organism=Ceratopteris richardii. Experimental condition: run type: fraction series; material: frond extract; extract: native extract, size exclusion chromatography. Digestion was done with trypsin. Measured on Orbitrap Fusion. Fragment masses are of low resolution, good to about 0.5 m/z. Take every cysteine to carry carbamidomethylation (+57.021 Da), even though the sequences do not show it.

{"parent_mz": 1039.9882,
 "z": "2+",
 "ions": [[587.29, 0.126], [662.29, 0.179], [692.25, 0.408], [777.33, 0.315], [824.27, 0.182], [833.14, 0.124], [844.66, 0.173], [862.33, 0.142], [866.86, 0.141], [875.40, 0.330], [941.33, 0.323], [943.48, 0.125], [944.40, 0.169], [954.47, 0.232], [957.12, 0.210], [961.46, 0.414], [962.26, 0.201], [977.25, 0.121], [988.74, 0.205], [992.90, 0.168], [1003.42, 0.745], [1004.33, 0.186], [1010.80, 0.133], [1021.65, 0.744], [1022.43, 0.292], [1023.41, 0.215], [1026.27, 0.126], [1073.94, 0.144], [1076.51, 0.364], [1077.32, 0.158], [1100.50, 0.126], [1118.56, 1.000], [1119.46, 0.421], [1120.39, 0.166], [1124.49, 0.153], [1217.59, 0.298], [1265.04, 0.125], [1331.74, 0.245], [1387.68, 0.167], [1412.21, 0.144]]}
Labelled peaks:
692.25: y6
1003.42: y9 +PDV
1118.56: y10 +D
1217.59: y11 +V
1331.74: y12 +N
941.33: y17 2+
862.33: b8
961.46: b9 +V
1076.51: b10 +D
1387.68: b13 +PDV
1100.50: y10-H2O
943.48: b9-H2O
944.40: b9-NH3
962.26: b9 M+1
1004.33: y9 M+1
1077.32: b10 M+1
1119.46: y10 M+1
Assignment: VVIDM[Oxidation]SSNVDPDVQTNSSR
ID confidence: 90%
Mods: oxidation on M5
Chemical formula: C83H139N25O35S
Calculated monoisotopic mass: 2077.9586 Da
Precursor error: +1.6 ppm
Bond coverage: 6 of 18
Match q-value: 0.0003
Protein: Probable alanine--tRNA ligase, chloroplastic (KP509_20G012400, A0A8T2SG54)
Position in protein: 445-463
Protein's organism: Ceratopteris richardii
Residues the ladder does not order: I3-S7, P11-V13, Q14-R19